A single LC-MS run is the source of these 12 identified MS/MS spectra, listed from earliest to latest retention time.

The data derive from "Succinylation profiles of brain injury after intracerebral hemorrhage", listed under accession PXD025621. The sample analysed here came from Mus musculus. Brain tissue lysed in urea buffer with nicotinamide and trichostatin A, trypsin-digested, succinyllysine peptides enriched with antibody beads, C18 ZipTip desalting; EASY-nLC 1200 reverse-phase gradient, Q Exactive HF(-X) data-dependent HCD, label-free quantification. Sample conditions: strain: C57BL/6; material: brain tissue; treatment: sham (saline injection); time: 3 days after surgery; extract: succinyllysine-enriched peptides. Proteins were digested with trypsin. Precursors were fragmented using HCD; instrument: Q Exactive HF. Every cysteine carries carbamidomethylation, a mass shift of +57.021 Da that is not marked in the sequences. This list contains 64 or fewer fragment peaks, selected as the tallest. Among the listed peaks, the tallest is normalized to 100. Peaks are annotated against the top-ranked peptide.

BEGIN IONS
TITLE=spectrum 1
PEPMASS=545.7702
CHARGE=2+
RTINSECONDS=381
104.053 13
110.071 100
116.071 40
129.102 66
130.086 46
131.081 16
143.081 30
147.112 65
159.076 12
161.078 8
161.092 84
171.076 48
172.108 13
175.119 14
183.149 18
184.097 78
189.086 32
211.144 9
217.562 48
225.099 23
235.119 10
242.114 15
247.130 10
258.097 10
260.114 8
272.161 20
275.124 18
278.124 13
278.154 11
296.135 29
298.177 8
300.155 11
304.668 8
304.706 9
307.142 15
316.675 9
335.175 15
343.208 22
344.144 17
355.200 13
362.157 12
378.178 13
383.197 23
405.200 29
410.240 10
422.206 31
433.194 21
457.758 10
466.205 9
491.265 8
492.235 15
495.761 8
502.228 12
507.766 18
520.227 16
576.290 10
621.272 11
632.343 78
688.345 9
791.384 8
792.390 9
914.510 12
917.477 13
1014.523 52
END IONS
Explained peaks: {"147.112": "y1 +K", "307.142": "y2 +C", "378.178": "y3 +A", "491.265": "y4 +L", "791.384": "y6 +YH", "300.155": "b2 +K[Succinyl]A", "129.102": "y1-H2O", "130.086": "y1-NH3", "272.161": "a2", "110.071": "Imm-H"}
Suggested sequence: K[Succinyl]AYHLACK - high, 99%
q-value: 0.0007

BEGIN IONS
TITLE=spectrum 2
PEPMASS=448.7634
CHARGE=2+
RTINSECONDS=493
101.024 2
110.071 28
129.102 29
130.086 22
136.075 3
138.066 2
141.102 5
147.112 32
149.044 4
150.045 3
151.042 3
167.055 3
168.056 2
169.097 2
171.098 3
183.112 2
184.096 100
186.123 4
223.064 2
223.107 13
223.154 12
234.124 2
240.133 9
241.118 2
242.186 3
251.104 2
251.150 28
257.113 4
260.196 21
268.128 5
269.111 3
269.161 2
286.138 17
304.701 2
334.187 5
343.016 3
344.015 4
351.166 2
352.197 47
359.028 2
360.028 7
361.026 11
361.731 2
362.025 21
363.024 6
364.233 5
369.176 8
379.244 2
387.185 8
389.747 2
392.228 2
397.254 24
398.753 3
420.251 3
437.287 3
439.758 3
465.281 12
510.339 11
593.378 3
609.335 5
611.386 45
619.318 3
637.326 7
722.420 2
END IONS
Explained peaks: {"147.112": "y1 +K", "260.196": "y2 +I", "397.254": "y3 +H", "510.339": "y4 +L", "611.386": "y5 +T", "420.251": "y6²⁺ +K[Succinyl]", "286.138": "b2 +GK[Succinyl]", "387.185": "b3 +T", "637.326": "b5 +LH", "129.102": "y1-H2O", "130.086": "y1-NH3", "242.186": "y2-H2O", "379.244": "y3-H2O", "593.378": "y5-H2O", "268.128": "b2-H2O", "269.111": "b2-NH3", "369.176": "b3-H2O", "619.318": "b5-H2O", "609.335": "a5", "439.758": "parent-H2O²⁺", "334.187": "int(TLH-H2O)", "352.197": "int(TLH)", "364.233": "int(LHI)", "465.281": "int(TLHI)", "110.071": "Imm-H"}
Suggested sequence: GK[Succinyl]TLHIK - high, 99%
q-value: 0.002

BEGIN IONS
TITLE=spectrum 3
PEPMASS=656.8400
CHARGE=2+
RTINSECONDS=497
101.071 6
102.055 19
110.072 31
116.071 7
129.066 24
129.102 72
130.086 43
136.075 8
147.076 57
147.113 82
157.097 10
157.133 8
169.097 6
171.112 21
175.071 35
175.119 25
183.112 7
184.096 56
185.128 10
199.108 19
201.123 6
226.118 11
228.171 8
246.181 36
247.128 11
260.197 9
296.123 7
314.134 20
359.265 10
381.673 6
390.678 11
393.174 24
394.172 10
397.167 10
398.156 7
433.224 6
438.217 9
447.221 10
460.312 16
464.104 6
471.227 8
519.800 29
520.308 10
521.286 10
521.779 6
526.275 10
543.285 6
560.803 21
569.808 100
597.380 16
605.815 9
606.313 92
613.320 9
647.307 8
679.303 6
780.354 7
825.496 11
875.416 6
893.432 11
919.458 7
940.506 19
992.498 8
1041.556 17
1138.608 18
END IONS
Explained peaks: {"147.113": "y1 +K", "246.181": "y2 +V", "359.265": "y3 +L", "460.312": "y4 +T", "940.506": "y7 +DK[Succinyl]H", "1041.556": "y8 +T", "521.286": "y8²⁺", "1138.608": "y9 +P", "569.808": "y9²⁺", "613.320": "y10²⁺ +S", "175.071": "b2 +SS", "129.102": "y1-H2O", "130.086": "y1-NH3", "228.171": "y2-H2O", "560.803": "y9-H2O²⁺", "147.076": "a2", "171.112": "int(PT-CO)", "199.108": "int(PT)", "296.123": "int(PTD-H2O)", "314.134": "int(PTD)", "679.303": "int(PTDK[Succinyl]H)", "780.354": "int(PTDK[Succinyl]HT)", "110.072": "Imm-H"}
Suggested sequence: SSPTDK[Succinyl]HTLVK - high, 99%
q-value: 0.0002

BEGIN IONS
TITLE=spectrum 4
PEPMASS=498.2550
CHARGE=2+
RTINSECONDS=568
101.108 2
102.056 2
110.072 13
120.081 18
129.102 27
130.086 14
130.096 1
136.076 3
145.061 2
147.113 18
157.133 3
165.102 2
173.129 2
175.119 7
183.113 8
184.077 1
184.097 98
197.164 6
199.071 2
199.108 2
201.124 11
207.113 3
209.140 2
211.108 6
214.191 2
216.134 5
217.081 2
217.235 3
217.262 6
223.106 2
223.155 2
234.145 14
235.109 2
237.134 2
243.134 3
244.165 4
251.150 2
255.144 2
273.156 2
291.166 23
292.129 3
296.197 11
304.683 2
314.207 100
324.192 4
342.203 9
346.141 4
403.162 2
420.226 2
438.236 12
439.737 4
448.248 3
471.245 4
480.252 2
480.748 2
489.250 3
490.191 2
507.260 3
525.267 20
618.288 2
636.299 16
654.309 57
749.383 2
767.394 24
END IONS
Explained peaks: {"147.113": "y1 +K", "234.145": "y2 +S", "291.166": "y3 +G", "438.236": "y4 +F", "525.267": "y5 +S", "654.309": "y6 +E", "767.394": "y7 +I", "342.203": "b2 +K[Succinyl]I", "471.245": "b3 +E", "129.102": "y1-H2O", "130.086": "y1-NH3", "216.134": "y2-H2O", "273.156": "y3-H2O", "420.226": "y4-H2O", "211.108": "y4-NH3²⁺", "507.260": "y5-H2O", "636.299": "y6-H2O", "749.383": "y7-H2O", "324.192": "b2-H2O", "201.124": "a1", "314.207": "a2", "489.250": "parent-H2O²⁺", "145.061": "int(GS)", "199.071": "int(ES-H2O)", "207.113": "int(SF-CO)", "217.081": "int(ES)", "235.109": "int(SF)", "243.134": "int(IE)", "292.129": "int(SFG)", "101.108": "Imm-K", "102.056": "Imm-E", "120.081": "Imm-F"}
Suggested sequence: K[Succinyl]IESFGSK - high, 99%
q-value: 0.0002

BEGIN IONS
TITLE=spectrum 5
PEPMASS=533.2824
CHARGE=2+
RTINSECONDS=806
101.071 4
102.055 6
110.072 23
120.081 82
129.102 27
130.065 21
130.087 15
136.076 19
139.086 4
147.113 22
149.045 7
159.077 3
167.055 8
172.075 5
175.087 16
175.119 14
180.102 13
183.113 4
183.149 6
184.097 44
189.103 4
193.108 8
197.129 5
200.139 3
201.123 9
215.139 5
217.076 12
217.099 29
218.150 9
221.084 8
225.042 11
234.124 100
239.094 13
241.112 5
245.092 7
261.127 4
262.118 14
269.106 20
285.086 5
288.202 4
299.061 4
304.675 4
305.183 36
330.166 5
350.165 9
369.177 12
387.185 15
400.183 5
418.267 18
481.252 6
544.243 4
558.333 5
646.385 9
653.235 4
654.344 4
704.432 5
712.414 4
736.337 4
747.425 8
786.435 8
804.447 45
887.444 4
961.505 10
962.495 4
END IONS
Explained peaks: {"147.113": "y1 +K", "218.150": "y2 +A", "305.183": "y3 +S", "418.267": "y4 +I", "646.385": "y5 +K[Succinyl]", "747.425": "y6 +T", "804.447": "y7 +G", "262.118": "b2 +NF", "129.102": "y1-H2O", "130.087": "y1-NH3", "200.139": "y2-H2O", "201.123": "y2-NH3", "786.435": "y7-H2O", "245.092": "b2-NH3", "234.124": "a2", "159.077": "int(GT)", "330.166": "int(TK[Succinyl])", "369.177": "int(GTK[Succinyl]-H2O)", "387.185": "int(GTK[Succinyl])", "120.081": "Imm-F"}
Suggested sequence: NFGTK[Succinyl]ISAK - high, 99%
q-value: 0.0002

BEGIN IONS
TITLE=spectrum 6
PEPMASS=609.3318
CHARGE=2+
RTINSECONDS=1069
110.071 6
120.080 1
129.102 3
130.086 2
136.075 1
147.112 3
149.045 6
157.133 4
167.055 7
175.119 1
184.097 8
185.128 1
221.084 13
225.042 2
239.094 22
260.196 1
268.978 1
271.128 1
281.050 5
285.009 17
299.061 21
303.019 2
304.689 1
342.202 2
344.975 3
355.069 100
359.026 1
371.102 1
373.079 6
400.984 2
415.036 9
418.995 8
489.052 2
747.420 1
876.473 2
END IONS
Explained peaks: {"147.112": "y1 +K", "260.196": "y2 +L", "747.420": "y7", "876.473": "y8 +E", "342.202": "b2 +LK[Succinyl]", "129.102": "y1-H2O", "130.086": "y1-NH3"}
Suggested sequence: LK[Succinyl]ETAESVLK - fairly high, 90%
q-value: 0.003

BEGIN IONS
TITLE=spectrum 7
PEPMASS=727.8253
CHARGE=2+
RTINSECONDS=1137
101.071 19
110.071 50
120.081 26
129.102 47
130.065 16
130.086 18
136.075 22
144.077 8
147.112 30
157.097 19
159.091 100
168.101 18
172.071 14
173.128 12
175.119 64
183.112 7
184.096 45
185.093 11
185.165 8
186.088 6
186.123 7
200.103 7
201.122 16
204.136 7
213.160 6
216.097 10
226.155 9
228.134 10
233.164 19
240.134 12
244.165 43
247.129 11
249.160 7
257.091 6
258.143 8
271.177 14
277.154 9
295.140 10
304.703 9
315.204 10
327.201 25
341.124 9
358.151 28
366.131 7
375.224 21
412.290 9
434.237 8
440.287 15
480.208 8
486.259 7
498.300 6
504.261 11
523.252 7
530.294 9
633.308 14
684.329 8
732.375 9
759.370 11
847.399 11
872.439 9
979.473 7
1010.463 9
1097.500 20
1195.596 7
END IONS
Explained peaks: {"147.112": "y1 +K", "375.224": "y2 +K[Succinyl]", "504.261": "y3 +E", "633.308": "y4 +E", "732.375": "y5 +V", "847.399": "y6 +D", "1010.463": "y7 +Y", "1097.500": "y8 +S", "172.071": "b2 +NG", "358.151": "b3 +W", "129.102": "y1-H2O", "130.086": "y1-NH3", "486.259": "y3-H2O", "341.124": "b3-NH3", "144.077": "a2", "366.131": "int(SYD)", "136.075": "Imm-Y", "159.091": "Imm-W"}
Suggested sequence: NGWSYDVEEK[Succinyl]K - high, 99%
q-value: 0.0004

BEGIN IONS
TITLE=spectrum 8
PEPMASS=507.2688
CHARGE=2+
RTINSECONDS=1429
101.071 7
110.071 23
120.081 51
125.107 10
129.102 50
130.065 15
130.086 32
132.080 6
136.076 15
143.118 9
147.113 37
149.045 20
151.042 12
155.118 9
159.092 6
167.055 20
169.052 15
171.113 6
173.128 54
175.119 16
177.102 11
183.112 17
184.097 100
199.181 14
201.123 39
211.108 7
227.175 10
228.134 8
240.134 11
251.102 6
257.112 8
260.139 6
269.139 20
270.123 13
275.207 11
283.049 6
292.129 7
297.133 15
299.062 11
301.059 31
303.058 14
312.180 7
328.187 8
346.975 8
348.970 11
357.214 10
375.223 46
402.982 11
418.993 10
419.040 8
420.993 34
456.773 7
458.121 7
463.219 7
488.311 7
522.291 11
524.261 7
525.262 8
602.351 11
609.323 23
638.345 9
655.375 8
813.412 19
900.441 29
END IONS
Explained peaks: {"147.113": "y1 +K", "375.223": "y2 +K[Succinyl]", "522.291": "y3 +F", "609.323": "y4 +S", "813.412": "y6 +GF", "900.441": "y7 +S", "201.123": "b2 +LS", "129.102": "y1-H2O", "130.086": "y1-NH3", "357.214": "y2-H2O", "183.112": "b2-H2O", "240.134": "b3-H2O", "173.128": "a2", "292.129": "int(SGF)", "463.219": "int(SFK[Succinyl])", "120.081": "Imm-F"}
Suggested sequence: LSGFSFK[Succinyl]K - high, 99%
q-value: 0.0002

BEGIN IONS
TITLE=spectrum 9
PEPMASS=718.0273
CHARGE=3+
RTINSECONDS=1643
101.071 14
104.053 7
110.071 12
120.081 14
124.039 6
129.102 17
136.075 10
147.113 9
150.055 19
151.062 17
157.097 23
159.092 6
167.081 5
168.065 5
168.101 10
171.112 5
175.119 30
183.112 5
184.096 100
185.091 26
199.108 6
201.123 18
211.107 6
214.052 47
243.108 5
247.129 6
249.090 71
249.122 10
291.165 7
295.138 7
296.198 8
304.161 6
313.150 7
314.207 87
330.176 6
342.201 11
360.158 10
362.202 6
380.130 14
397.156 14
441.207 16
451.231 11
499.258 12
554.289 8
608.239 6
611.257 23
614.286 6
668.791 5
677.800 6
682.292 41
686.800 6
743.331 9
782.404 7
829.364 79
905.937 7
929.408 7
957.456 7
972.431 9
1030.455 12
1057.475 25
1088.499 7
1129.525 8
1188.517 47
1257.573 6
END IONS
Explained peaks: {"147.113": "y1 +K", "291.165": "y3 +SG", "362.202": "y4 +A", "499.258": "y5 +H", "614.286": "y6 +D", "743.331": "y7 +E", "929.408": "y8 +W", "1030.455": "y9 +T", "1129.525": "y10 +V", "1257.573": "y11 +Q", "905.937": "y16²⁺", "342.201": "b2 +K[Succinyl]L", "782.404": "b6", "129.102": "y1-H2O", "201.123": "a1", "314.207": "a2", "295.138": "int(PTN-H2O)", "313.150": "int(PTN)", "441.207": "int(PTNQ)", "554.289": "int(PTNQL)", "101.071": "Imm-Q", "110.071": "Imm-H", "159.092": "Imm-W"}
Suggested sequence: K[Succinyl]LPTNQLQVTWEDHASGK - high, 99%
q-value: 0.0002

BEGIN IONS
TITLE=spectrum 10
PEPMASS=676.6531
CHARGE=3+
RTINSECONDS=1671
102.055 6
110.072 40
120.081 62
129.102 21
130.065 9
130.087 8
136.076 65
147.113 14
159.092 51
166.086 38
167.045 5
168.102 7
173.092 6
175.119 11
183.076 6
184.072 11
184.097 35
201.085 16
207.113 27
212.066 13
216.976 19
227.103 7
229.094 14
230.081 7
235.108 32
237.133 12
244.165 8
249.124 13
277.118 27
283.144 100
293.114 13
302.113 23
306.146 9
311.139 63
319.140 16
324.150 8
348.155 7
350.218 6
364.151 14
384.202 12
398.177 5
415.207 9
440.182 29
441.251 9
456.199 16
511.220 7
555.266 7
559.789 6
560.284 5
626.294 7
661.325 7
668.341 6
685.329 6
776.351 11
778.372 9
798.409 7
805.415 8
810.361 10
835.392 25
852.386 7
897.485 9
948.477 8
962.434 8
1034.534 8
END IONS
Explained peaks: {"147.113": "y1 +K", "778.372": "y6", "835.392": "y7 +G", "948.477": "y8 +L", "229.094": "b2 +NN", "129.102": "y1-H2O", "130.087": "y1-NH3", "212.066": "b2-NH3", "102.055": "Imm-E", "136.076": "Imm-Y", "159.092": "Imm-W"}
Suggested sequence: NNPEPWNK[Succinyl]LGPNEQYK - fairly high, 90%
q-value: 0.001

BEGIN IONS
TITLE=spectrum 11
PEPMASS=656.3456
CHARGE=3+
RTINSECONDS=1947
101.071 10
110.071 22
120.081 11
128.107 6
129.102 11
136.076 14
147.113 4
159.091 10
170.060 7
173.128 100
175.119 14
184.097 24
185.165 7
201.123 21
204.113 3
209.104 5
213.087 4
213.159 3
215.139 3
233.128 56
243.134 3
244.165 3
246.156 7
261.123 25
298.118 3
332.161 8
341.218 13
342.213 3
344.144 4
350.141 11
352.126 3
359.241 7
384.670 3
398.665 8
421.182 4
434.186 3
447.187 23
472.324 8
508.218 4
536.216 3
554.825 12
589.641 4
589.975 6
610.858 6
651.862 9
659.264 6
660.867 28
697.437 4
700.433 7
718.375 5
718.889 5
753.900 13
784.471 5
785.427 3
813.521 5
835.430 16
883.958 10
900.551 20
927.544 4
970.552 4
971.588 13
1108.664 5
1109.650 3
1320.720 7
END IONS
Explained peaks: {"175.119": "y1 +R", "246.156": "y2 +A", "359.241": "y3 +L", "472.324": "y4 +I", "700.433": "y5 +K[Succinyl]", "813.521": "y6 +L", "900.551": "y7 +S", "971.588": "y8 +A", "554.825": "y9²⁺ +H", "1320.720": "y11 +PD", "660.867": "y11²⁺", "718.375": "y12²⁺ +D", "753.900": "y13²⁺ +A", "835.430": "y14²⁺ +Y", "883.958": "y15²⁺ +P", "589.641": "y15³⁺", "201.123": "b2 +TV", "342.213": "y3-NH3", "651.862": "y11-H2O²⁺", "173.128": "a2", "209.104": "int(HA)", "213.087": "int(DP)", "233.128": "int(PY-CO)", "261.123": "int(PY)", "332.161": "int(PYA)", "421.182": "int(PDHA)", "447.187": "int(PYAD)", "508.218": "int(PDHAS)", "659.264": "int(PYADPD)", "110.071": "Imm-H", "136.076": "Imm-Y", "589.975": "y15³⁺ isotope"}
Suggested sequence: TVPYADPDHASLK[Succinyl]ILAR - high, 99%
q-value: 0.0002

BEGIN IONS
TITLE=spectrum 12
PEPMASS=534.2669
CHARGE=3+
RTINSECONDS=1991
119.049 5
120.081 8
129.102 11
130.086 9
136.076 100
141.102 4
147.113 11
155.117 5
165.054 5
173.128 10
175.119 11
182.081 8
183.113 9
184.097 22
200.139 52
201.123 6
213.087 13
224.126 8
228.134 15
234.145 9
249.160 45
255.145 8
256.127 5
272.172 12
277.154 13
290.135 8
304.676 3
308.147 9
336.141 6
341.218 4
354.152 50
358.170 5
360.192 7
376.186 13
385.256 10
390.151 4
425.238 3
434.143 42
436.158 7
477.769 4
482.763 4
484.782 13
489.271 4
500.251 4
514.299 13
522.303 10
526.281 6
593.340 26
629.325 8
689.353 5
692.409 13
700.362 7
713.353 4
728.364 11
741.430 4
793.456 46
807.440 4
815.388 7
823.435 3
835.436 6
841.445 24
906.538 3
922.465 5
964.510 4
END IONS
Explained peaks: {"175.119": "y1 +R", "272.172": "y2 +P", "385.256": "y3 +L", "514.299": "y4 +E", "629.325": "y5 +D", "700.362": "y6 +A", "815.388": "y7 +D", "376.186": "b2 +FK[Succinyl]", "489.271": "b3 +L", "689.353": "b5 +EA", "255.145": "y2-NH3", "120.081": "Imm-F"}
Suggested sequence: FK[Succinyl]LEAPDADELPR - fairly high, 90%
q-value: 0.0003